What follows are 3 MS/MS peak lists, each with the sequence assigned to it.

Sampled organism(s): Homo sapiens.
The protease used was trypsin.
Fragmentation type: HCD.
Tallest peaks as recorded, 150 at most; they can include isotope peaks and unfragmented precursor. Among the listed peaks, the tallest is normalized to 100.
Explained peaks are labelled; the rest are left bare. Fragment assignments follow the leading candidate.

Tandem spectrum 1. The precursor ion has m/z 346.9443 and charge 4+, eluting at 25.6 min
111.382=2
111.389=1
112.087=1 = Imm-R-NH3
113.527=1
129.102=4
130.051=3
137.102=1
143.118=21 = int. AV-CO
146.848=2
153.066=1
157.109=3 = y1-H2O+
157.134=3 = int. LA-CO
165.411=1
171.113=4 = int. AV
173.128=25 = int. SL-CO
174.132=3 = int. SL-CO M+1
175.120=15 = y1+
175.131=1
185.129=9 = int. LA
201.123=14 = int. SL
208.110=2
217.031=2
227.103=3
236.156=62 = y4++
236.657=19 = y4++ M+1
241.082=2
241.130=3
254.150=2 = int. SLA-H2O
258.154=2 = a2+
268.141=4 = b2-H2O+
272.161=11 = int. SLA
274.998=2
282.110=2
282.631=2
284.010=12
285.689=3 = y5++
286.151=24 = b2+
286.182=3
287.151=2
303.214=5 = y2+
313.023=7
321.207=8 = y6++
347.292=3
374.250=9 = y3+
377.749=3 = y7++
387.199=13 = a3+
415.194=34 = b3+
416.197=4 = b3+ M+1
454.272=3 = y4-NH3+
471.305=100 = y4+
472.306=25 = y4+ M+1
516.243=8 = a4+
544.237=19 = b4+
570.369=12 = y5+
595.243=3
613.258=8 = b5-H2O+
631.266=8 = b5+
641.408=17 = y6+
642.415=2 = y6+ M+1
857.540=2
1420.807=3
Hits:
1. REEESLAVPAKR: 99%
Precursor mass error: +0.8 ppm
Matched intensity: 88%
Neutral mass: 1383.748 Da

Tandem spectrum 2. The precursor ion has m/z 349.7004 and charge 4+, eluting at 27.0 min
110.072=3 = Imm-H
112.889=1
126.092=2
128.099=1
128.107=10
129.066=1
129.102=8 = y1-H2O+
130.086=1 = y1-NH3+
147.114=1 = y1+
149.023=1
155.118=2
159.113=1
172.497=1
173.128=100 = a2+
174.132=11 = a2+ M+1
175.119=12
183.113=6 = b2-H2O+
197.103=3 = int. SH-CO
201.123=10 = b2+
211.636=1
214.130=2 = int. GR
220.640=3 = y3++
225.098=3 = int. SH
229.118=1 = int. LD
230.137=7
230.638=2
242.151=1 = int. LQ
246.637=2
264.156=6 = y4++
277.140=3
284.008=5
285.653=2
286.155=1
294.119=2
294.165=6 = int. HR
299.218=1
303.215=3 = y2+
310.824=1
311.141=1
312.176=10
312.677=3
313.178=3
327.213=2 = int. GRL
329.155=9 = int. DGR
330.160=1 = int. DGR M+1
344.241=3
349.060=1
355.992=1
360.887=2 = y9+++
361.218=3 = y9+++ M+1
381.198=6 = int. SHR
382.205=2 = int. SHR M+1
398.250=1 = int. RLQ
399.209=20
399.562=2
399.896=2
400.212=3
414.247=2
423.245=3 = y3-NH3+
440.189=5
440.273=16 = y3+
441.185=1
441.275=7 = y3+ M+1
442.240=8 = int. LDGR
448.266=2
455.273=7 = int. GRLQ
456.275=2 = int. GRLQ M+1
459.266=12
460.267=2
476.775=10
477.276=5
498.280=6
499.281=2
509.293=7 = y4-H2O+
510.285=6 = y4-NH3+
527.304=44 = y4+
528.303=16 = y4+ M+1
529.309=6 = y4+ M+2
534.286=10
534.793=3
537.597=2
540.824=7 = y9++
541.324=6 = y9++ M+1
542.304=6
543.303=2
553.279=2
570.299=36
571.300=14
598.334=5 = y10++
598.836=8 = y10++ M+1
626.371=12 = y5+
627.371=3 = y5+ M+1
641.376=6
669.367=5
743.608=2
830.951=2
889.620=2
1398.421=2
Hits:
1. SLDGRLQVSHRK: 99%
Precursor mass error: -1.3 ppm
Matched intensity: 59%
Neutral mass: 1394.772 Da

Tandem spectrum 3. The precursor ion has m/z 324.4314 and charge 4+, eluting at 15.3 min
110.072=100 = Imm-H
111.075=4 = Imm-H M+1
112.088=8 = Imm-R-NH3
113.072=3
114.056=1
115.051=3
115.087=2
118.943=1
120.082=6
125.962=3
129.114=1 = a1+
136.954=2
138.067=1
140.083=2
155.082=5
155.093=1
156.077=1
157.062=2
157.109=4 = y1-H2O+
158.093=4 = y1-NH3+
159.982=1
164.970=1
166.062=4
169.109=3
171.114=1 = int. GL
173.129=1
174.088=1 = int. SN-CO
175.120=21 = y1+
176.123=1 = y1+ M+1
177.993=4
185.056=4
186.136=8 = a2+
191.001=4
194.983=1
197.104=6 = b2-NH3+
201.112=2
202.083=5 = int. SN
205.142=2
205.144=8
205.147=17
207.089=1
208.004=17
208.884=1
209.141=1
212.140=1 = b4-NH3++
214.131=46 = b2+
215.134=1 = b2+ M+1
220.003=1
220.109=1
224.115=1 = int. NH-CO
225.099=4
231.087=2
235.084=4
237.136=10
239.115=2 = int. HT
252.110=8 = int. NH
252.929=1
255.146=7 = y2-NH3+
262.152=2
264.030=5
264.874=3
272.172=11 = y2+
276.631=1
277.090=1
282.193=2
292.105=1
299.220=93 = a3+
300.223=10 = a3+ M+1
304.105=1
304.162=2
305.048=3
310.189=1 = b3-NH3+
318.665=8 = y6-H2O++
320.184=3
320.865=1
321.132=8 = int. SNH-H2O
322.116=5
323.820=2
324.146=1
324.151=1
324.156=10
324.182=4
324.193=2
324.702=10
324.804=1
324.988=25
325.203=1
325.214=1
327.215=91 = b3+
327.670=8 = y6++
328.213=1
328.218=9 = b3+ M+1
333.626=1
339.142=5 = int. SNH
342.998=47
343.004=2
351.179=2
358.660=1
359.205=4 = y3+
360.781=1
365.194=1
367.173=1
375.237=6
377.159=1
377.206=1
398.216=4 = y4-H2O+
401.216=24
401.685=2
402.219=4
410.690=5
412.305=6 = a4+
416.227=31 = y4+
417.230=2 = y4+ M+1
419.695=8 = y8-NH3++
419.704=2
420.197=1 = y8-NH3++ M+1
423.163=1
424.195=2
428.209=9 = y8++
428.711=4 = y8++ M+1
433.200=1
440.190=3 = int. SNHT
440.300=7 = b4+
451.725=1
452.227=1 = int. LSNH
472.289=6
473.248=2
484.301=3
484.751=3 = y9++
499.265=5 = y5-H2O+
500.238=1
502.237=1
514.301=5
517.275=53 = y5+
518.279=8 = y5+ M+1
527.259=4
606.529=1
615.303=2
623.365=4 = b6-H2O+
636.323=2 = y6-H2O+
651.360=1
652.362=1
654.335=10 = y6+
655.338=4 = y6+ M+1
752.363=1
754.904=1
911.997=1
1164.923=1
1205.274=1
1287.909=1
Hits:
1. RGLLSNHTGSPR: 99%
Precursor mass error: +4.9 ppm
Matched intensity: 64%
Neutral mass: 1293.696 Da